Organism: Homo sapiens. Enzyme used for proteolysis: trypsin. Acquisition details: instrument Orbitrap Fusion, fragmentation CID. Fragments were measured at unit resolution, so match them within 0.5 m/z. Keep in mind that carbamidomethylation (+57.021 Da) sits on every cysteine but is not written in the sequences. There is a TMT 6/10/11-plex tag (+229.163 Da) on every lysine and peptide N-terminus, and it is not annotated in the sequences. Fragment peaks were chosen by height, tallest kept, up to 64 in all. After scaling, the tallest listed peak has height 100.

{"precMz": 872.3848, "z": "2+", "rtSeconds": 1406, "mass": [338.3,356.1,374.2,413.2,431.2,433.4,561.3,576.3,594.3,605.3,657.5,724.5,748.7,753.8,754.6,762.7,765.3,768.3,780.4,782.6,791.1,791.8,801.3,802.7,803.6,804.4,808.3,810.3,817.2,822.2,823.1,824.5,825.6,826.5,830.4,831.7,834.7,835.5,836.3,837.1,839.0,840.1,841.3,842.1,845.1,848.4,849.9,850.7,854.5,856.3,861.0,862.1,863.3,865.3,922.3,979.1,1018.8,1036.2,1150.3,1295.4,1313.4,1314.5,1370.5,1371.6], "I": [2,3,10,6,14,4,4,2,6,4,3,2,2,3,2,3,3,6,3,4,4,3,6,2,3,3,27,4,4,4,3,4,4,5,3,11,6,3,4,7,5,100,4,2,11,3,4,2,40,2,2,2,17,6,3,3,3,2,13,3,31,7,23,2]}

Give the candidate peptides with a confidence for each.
{"NM(ox)GGPYGGGNYGPGGSG": "98%"}

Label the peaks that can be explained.
356.1 = y5-H2O+, 374.2 = y5+, 413.2 = y6-H2O+, 431.2 = y6+, 576.3 = y7-H2O+, 594.3 = y7+, 605.3 = b4+, 765.3 = y9+, 804.4 = y10-H2O+, 822.2 = y10+, 823.1 = y10+ iso1, 848.4 = b6-NH3+, 863.3 = p-H2O++, 865.3 = b6+, 922.3 = b7+, 1150.3 = b10+, 1295.4 = b11-H2O+, 1313.4 = b11+, 1314.5 = b11+ iso1, 1370.5 = b12+, 1371.6 = b12+ iso1

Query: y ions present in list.
y5, y6, y7, y9 and y10.

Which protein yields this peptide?
Heterogeneous nuclear ribonucleoproteins A2/B1 (HNRNPA2B1, P22626), residues 326 to 342.